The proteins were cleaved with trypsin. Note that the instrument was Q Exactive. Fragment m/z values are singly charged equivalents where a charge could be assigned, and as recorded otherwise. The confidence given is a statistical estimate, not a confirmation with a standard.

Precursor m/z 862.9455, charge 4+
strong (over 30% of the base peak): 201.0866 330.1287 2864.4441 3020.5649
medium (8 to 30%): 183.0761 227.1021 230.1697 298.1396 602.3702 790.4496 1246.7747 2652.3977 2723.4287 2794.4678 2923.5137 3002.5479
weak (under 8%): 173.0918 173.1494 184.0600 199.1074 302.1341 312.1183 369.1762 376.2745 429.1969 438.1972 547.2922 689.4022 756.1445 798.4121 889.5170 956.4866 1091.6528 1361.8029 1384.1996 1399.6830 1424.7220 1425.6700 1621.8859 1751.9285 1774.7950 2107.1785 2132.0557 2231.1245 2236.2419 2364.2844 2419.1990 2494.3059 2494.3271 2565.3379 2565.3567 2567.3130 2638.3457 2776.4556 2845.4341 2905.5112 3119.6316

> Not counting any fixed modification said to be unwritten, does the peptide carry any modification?
Yes. What should be reported: acetylation on the N-terminus, a TMT 6/10/11-plex tag on K14, a TMT 6/10/11-plex tag on K19 and a TMT 6/10/11-plex tag on K25.

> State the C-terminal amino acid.
Lysine, i.e. K.

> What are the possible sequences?
[Acetyl]-SAEVPEAASAEEQK[TMT6plex]EMEDK[TMT6plex]VTSPEK[TMT6plex], 99%

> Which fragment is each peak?
y1 376.2745; y3 602.3702; y4 689.4022; y5 790.4496; y6 889.5170; y7 1246.7747; y8 1361.8029; y10 1621.8859; y13 2236.2419; y15 2494.3271; y16 2565.3567; y17 2652.3977; y18 2723.4287; y19 2794.4678; y20 2923.5137; y21 3020.5649; y22 3119.6316; b2 201.0866; b3 330.1287; b4 429.1969; y19-18 2776.4556; y20-18 2905.5112; y21-18 3002.5479; b2-18 183.0761; b3-18 312.1183; a2 173.0918; a3 302.1341; internal PE-28 199.1074; internal PE 227.1021; internal PEA 298.1396; internal PEAA 369.1762; intact tag 230.1697